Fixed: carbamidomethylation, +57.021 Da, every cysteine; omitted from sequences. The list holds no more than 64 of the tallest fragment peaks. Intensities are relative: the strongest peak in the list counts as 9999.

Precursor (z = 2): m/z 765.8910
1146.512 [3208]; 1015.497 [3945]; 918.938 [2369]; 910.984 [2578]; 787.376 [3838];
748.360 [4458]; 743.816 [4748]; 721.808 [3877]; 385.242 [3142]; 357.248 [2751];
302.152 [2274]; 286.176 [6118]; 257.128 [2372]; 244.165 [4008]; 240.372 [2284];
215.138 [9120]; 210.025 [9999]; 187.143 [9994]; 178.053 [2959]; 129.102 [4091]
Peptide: TIAVMVEDEADIPK (prob. 0.99)
Modified residues: none
Formula: C66H111N15O24S
Mass error: +1.8 ppm
Bond coverage: 7 of 13
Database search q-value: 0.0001
Ions assigned: 244.165 -> y2 | 357.248 -> y3 | 787.376 -> y7 | 1015.497 -> y9 | 215.138 -> b2 | 286.176 -> b3 | 385.242 -> b4 | 129.102 -> y1-H2O | 187.143 -> a2 | 302.152 -> int(AVM)

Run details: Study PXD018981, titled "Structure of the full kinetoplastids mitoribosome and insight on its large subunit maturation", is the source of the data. The study's record names Leishmania tarentolae and Trypanosoma cruzi cruzi. Peptides were produced with trypsin as the protease. MS/MS acquired on Q Exactive.